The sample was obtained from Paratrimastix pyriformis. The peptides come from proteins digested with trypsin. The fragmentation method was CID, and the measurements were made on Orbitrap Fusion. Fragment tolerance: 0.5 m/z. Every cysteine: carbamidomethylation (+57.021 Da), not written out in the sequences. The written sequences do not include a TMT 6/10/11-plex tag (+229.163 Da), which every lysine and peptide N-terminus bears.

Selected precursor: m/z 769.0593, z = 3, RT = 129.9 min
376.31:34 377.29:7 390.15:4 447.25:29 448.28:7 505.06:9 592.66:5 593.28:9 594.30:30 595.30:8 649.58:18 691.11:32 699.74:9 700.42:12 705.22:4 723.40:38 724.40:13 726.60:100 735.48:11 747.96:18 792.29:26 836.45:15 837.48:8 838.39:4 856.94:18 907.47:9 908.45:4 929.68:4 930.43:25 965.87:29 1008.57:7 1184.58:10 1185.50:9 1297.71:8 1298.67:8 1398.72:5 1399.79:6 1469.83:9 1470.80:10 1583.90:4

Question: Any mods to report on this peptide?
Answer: Yes, modified as follows: oxidation on M14.

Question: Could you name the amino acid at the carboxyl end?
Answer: Lysine [K].

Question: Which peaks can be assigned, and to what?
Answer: y1+ +K (376.31), y2+ +A (447.25), y3+ +M[Oxidation] (594.30), y5+ +LE (836.45), y6+ +A (907.47), y7+ +T (1008.57), y7++ (505.06), b8+ (1184.58), b8++ (592.66), b9+ +I (1297.71), b9++ (649.58), b10+ +T (1398.72), b10++ (699.74), b11+ +A (1469.83), b11++ (735.48), b10-H2O++ (691.11), b11-H2O++ (726.60), y4+ or b4+ (723.40), y12++ or b12++ (792.29), y1+ isotope (377.29), y2+ isotope (448.28), y3+ isotope (595.30), y5+ isotope (837.48), y6+ isotope (908.45), b8+ isotope (1185.50), b9+ isotope (1298.67), b10+ isotope (1399.79)

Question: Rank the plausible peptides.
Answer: QFFADCGEITALEM[Oxidation]AK (high, 99%)